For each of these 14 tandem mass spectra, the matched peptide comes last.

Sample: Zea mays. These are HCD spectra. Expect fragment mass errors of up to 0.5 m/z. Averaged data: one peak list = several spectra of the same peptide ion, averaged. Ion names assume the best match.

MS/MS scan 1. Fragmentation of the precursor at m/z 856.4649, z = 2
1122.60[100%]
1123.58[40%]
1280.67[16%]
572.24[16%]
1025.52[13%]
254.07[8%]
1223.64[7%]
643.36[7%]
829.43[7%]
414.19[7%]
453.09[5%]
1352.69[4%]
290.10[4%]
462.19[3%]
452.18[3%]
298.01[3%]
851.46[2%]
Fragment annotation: 1122.60 (y11) | 1123.58 (y11 isotope) | 1280.67 (y13) | 572.24 (b7-H2O or y5) | 1025.52 (y10) | 643.36 (y6) | 829.43 (y8) | 414.19 (b5-H2O) | 453.09 (y4-H2O) | 290.10 (b3)
Best hit: STTAAGTPPVSVATINPK
Confidence: 90%
Competing matches: none close
Molecular formula: C74H126N20O26 | Cleavages seen: 6 of 17 | Order not shown by the fragments: S1-T3, G6-T7, P9-V10, S11-V12, A13-K18

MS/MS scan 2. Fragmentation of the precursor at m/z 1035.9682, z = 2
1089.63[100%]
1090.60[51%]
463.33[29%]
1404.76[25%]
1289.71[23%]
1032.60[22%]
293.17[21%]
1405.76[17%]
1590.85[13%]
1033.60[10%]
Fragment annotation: 1089.63 (y10) | 1090.60 (y10 isotope) | 463.33 (y4) | 1404.76 (y13) | 1289.71 (y12) | 1032.60 (y9) | 1405.76 (y13 isotope) | 1590.85 (y14) | 1033.60 (y9 isotope)
Best hit: TSYEWDTVGYTASFNTTK
Confidence: 90%
Competing matches: none close
Molecular formula: C93H131N21O33 | Cleavages seen: 6 of 17 | Order not shown by the fragments: T1-E4, T7-V8, Y10-F14, N15-K18

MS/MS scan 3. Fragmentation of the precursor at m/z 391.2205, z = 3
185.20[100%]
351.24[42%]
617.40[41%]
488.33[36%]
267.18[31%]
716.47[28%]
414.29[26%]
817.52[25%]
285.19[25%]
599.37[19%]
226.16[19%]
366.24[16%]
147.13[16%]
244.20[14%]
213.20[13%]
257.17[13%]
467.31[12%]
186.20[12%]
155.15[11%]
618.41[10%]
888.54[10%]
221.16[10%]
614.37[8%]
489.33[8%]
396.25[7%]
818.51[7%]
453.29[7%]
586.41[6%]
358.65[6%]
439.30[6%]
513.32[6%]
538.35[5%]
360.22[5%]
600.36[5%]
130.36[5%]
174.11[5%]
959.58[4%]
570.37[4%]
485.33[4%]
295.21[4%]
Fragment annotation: 185.20 (a2) | 351.24 (y3) | 617.40 (y5) | 488.33 (y4) | 716.47 (y6) | 817.52 (y7) | 599.37 (y5-H2O) | 147.13 (y1) | 213.20 (b2) | 618.41 (y5 isotope) | 888.54 (y8) | 489.33 (y4 isotope) | 818.51 (y7 isotope) | 513.32 (b10 2+) | 959.58 (y9)
Best hit: VIAATVEHFGK
Confidence: 99%
Competing matches: none close
Molecular formula: C54H86N14O15 | Cleavages seen: 8 of 10 | Order not shown by the fragments: V1-I2, F9-G10

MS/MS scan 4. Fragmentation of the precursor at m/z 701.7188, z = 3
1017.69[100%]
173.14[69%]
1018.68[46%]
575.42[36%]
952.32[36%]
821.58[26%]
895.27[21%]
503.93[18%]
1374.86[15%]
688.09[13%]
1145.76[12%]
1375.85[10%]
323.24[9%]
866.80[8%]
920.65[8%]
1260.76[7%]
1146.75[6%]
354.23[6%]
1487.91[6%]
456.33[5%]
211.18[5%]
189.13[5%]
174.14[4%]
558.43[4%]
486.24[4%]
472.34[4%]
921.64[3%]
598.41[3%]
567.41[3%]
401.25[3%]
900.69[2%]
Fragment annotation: 1017.69 (y9) | 173.14 (a2) | 1018.68 (y9 isotope) | 575.42 (y5) | 952.32 (y17 2+) | 821.58 (y7) | 895.27 (y16 2+) | 1374.86 (y12) | 688.09 (y12 2+) | 1145.76 (y10) | 1375.85 (y12 isotope) | 866.80 (y15 2+) | 920.65 (y8) | 1260.76 (y11) | 1146.75 (y10 isotope) | 354.23 (b4-H2O) | 1487.91 (y13) | 211.18 (y3 2+) | 558.43 (y5-NH3) | 486.24 (b5-NH3) | 921.64 (y8 isotope) | 598.41 (b6-H2O)
Best hit: SLNGMLINDKPVFVGPFVR
Confidence: 99%
Competing matches: none close
Molecular formula: C97H155N25O25S | Cleavages seen: 12 of 18 | Order not shown by the fragments: S1-L2, M5-L6, F13-V14, G15-P16, F17-R19

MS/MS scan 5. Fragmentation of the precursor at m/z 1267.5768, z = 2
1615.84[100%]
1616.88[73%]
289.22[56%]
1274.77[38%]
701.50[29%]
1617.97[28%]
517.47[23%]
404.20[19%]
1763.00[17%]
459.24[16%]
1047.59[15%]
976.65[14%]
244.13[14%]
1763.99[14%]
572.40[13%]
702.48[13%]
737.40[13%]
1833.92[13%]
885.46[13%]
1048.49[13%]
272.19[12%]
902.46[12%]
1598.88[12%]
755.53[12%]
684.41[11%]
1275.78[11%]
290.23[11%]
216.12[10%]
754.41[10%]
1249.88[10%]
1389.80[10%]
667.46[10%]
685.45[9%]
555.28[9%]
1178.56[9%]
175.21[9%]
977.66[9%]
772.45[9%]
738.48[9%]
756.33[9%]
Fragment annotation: 1615.84 (y14) | 1616.88 (y14 isotope) | 289.22 (y2) | 1274.77 (y11) | 701.50 (y6 or b6) | 517.47 (y4) | 404.20 (y3) | 1763.00 (y15) | 459.24 (b4) | 1047.59 (y9) | 976.65 (y8) | 1763.99 (y15 isotope) | 572.40 (b5) | 1833.92 (y16 or b16) | 1048.49 (y9 isotope) | 272.19 (y2-NH3) | 902.46 (b8-NH3) | 1598.88 (y14-NH3) | 755.53 (b7-NH3) | 684.41 (b6-NH3) | 1275.78 (y11 isotope) | 216.12 (b2) | 754.41 (b7-H2O) | 1389.80 (y12) | 555.28 (b5-NH3) | 175.21 (y1) | 977.66 (y8 isotope) | 772.45 (b7)
Best hit: TNENLEAFPEDNLAC[Carbamidomethyl]DAIIDNR
Confidence: 99%
Competing matches: none close
Molecular formula: C105H164N30O41S | Cleavages seen: 13 of 21 | Order not shown by the fragments: T1-N2, E3-N4, E6-A7, P9-E10, N12-L13, C15-I18

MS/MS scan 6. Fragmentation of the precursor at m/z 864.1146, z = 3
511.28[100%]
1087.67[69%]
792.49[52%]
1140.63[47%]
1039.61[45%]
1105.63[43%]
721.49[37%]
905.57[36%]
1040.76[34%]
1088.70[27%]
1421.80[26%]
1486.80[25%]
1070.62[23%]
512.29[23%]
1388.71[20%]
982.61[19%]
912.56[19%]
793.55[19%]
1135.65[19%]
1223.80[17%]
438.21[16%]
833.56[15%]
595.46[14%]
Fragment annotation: 511.28 (b5) | 1087.67 (b11-H2O) | 792.49 (b8) | 1140.63 (y11) | 1039.61 (y10) | 1105.63 (b11) | 721.49 (b7) | 905.57 (b9) | 1088.70 (b11-H2O isotope) | 512.29 (b5 isotope) | 1388.71 (y13) | 982.61 (y9) | 793.55 (b8 isotope) | 1135.65 (y22-H2O 2+)
Best hit: TNSHAPLALSLPTM[Oxidation]TGATLNTHTPK
Confidence: 90%
Competing matches: none close
Molecular formula: C111H184N32O37S | Cleavages seen: 9 of 24 | Order not shown by the fragments: T1-A5, P6-L7, S10-L11, T13-M14, A17-K25

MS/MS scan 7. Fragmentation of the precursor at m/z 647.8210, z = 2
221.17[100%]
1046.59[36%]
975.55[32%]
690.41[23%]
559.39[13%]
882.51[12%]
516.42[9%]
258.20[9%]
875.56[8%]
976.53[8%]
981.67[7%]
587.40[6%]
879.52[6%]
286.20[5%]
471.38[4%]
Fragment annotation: 221.17 (a2) | 1046.59 (y10) | 975.55 (y9) | 690.41 (y6) | 559.39 (y5) | 516.42 (b5-H2O) | 258.20 (y2-H2O) | 976.53 (y9 isotope) | 587.40 (b6-H2O)
Best hit: TFATLAMDPAEK
Confidence: 90%
Competing matches: none close
Molecular formula: C57H91N13O19S | Cleavages seen: 4 of 11 | Order not shown by the fragments: T1-F2, T4-A6, D8-K12

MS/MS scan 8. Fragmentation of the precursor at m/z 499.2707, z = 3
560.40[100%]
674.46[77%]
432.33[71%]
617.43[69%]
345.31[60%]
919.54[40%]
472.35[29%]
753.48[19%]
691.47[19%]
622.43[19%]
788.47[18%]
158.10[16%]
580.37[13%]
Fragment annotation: 560.40 (y6) | 674.46 (y8) | 432.33 (y4) | 617.43 (y7) | 345.31 (y3) | 472.35 (y5-NH3) | 691.47 (b7-NH3) | 788.47 (y9) | 158.10 (y1-NH3)
Best hit: SLHGLISNGGAGSGLR
Confidence: 90%
Competing matches: none close
Molecular formula: C62H106N22O21 | Cleavages seen: 6 of 15 | Order not shown by the fragments: S1-S7, A11-G12, G14-R16

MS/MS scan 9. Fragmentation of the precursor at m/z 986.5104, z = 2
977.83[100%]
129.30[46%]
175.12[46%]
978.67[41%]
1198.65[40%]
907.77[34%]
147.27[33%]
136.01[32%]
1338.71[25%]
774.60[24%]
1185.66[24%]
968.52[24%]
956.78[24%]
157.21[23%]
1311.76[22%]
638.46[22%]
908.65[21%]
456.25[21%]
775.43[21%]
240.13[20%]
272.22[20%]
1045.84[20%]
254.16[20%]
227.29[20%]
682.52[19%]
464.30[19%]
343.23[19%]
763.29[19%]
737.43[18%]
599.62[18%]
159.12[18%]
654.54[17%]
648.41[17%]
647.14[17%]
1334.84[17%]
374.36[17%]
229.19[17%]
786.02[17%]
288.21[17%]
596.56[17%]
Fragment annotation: 977.83 (p-H2O 2+) | 129.30 (a1) | 175.12 (y1) | 1198.65 (b12) | 774.60 (y6) | 157.21 (y1-H2O) | 1311.76 (b13) | 638.46 (b6) | 254.16 (b2) | 1334.84 (y12) | 288.21 (y2)
Best hit: RPSPAEGSSTVEIPEFLR
Confidence: 90%
Competing matches: none close
Molecular formula: C86H138N24O29 | Cleavages seen: 6 of 17 | Order not shown by the fragments: R1-P2, S3-E6, G7-E12, P14-F16

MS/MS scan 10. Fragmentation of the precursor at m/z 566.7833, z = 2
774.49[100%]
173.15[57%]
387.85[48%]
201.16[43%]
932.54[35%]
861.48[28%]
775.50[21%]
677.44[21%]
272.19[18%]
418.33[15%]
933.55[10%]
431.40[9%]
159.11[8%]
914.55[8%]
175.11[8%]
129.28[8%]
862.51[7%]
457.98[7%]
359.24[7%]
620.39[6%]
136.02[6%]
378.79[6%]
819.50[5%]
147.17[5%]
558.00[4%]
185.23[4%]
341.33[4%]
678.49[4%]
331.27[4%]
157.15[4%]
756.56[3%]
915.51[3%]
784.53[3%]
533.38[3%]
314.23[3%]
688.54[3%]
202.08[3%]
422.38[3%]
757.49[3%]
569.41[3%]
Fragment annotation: 774.49 (y8) | 173.15 (a2) | 387.85 (y8 2+) | 201.16 (b2) | 932.54 (y10) | 861.48 (y9) | 775.50 (y8 isotope) | 677.44 (y7) | 272.19 (b3) | 418.33 (y4) | 933.55 (y10 isotope) | 431.40 (y9 2+) | 914.55 (y10-H2O) | 175.11 (y1) | 862.51 (y9 isotope) | 359.24 (b4) | 620.39 (y6) | 378.79 (y8-H2O 2+) | 558.00 (p-H2O 2+) | 341.33 (b4-H2O) | 678.49 (y7 isotope) | 157.15 (y1-H2O) | 756.56 (y8-H2O) | 784.53 (b9-H2O) | 533.38 (y5) | 314.23 (y3-NH3)
Best hit: SLASPGSDSVGR
Confidence: 99%
Competing matches: none close
Molecular formula: C45H77N15O19 | Cleavages seen: 8 of 11 | Order not shown by the fragments: S1-L2, S9-G11

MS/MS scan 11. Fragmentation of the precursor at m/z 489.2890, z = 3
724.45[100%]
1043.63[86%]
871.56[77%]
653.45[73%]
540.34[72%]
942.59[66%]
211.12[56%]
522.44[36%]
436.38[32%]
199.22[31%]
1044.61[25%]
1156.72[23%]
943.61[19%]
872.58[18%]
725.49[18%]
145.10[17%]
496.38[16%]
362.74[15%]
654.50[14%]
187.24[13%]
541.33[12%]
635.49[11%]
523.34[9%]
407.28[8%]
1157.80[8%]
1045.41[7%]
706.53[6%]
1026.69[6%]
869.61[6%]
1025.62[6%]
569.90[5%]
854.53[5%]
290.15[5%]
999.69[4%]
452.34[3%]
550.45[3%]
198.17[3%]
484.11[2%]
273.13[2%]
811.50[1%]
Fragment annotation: 724.45 (y6) | 1043.63 (y9) | 871.56 (y7) | 653.45 (y5) | 540.34 (y4) | 942.59 (y8) | 522.44 (y9 2+) | 436.38 (y7 2+) | 1044.61 (y9 isotope) | 1156.72 (y10) | 943.61 (y8 isotope) | 872.58 (y7 isotope) | 725.49 (y6 isotope) | 145.10 (y2 2+) | 496.38 (a5) | 362.74 (y6 2+ or b7-H2O 2+) | 654.50 (y5 isotope) | 541.33 (y4 isotope) | 635.49 (y11 2+ or y5-H2O) | 407.28 (b8 2+ or y3-H2O) | 1157.80 (y10 isotope) | 706.53 (y6-H2O) | 1026.69 (y9-NH3) | 1025.62 (y9-H2O) | 569.90 (y10-H2O 2+) | 854.53 (y7-NH3)
Best hit: VPIITAFALDHIR
Confidence: 99%
Competing matches: none close
Molecular formula: C69H112N18O17 | Cleavages seen: 8 of 12 | Order not shown by the fragments: V1-I3, D10-H11, I12-R13

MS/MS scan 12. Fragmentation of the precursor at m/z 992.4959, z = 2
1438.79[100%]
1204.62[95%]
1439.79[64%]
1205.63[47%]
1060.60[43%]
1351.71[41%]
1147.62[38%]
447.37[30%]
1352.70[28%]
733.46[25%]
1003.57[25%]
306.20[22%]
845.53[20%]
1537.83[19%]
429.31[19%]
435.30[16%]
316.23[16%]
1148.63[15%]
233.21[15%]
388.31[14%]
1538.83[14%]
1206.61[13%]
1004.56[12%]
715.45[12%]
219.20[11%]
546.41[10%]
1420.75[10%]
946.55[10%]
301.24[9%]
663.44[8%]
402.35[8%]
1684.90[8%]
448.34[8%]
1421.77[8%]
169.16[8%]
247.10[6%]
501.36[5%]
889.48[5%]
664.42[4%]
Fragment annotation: 1438.79 (y14) | 1204.62 (y12) | 1439.79 (y14 isotope) | 1205.63 (y12 isotope) | 1060.60 (y10) | 1351.71 (y13) | 1147.62 (y11) | 447.37 (b4) | 1352.70 (y13 isotope) | 1003.57 (y9) | 306.20 (y2) | 845.53 (y7) | 1537.83 (y15) | 429.31 (b4-H2O) | 435.30 (y3) | 1148.63 (y11 isotope) | 1538.83 (y15 isotope) | 1004.56 (y9 isotope) | 715.45 (y6-NH3) | 546.41 (b5) | 1420.75 (b15 or y14-H2O) | 946.55 (y8) | 1684.90 (y16) | 448.34 (b4 isotope) | 169.16 (b2-H2O)
Best hit: SVIFVSFGSGGTLPAEEMR
Confidence: 99%
Competing matches: none close
Molecular formula: C88H138N22O28S | Cleavages seen: 12 of 18 | Order not shown by the fragments: S1-I3, L13-E16, M18-R19

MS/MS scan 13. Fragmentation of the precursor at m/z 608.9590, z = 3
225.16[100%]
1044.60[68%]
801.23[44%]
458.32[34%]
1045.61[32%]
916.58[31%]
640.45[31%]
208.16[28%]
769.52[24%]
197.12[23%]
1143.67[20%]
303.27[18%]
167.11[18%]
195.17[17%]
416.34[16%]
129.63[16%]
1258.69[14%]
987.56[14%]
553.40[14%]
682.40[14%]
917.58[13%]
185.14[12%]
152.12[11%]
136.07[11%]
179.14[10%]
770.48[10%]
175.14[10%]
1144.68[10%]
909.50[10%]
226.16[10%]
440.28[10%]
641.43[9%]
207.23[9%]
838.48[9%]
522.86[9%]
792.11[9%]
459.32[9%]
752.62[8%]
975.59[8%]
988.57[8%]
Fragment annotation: 225.16 (b2) | 1044.60 (y10) | 801.23 (y16 2+) | 1045.61 (y10 isotope) | 916.58 (y8) | 640.45 (y6) | 769.52 (y7) | 197.12 (a2) | 1143.67 (y11) | 303.27 (y3) | 416.34 (y4) | 1258.69 (y12) | 987.56 (y9) | 553.40 (y5) | 682.40 (b7) | 917.58 (y8 isotope) | 152.12 (y3 2+) | 770.48 (y7 isotope) | 175.14 (y1) | 1144.68 (y11 isotope) | 909.50 (b10) | 641.43 (y6 isotope) | 207.23 (b2-H2O) | 838.48 (b9) | 522.86 (y10 2+) | 792.11 (y16-H2O 2+) | 752.62 (y15 2+) | 988.57 (y9 isotope)
Best hit: SHPSSADVGAFESHLGAR
Confidence: 99%
Competing matches: none close
Molecular formula: C77H117N25O27 | Cleavages seen: 13 of 17 | Order not shown by the fragments: S1-H2, S4-A6, G16-A17

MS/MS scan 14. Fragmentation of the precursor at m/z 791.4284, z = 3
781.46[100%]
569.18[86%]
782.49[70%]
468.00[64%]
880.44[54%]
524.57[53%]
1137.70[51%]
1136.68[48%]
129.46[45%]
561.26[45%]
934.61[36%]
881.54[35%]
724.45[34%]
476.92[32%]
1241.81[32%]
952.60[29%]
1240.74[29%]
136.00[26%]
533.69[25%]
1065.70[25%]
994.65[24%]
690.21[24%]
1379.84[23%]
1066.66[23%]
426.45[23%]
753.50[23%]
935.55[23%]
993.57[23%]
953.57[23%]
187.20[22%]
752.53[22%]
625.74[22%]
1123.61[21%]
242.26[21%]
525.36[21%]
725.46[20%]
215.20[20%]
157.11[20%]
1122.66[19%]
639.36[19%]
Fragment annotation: 781.46 (y7) | 569.18 (b11 2+) | 880.44 (y8) | 1137.70 (b11) | 561.26 (y5) | 881.54 (y8 isotope) | 724.45 (y6) | 690.21 (b13 2+) | 1379.84 (b13) | 426.45 (b4) | 753.50 (b7) | 993.57 (y9) | 625.74 (b12 2+) | 242.26 (a2) | 725.46 (y6 isotope) | 1122.66 (y10)
Best hit: RLVGPDN[Deamidated]VTLALELVGYGEEVK
Confidence: 99%
Competing matches: none close
Molecular formula: C106H174N26O35 | Cleavages seen: 9 of 21 | Order not shown by the fragments: R1-G4, P5-N7, V8-A11, G18-K22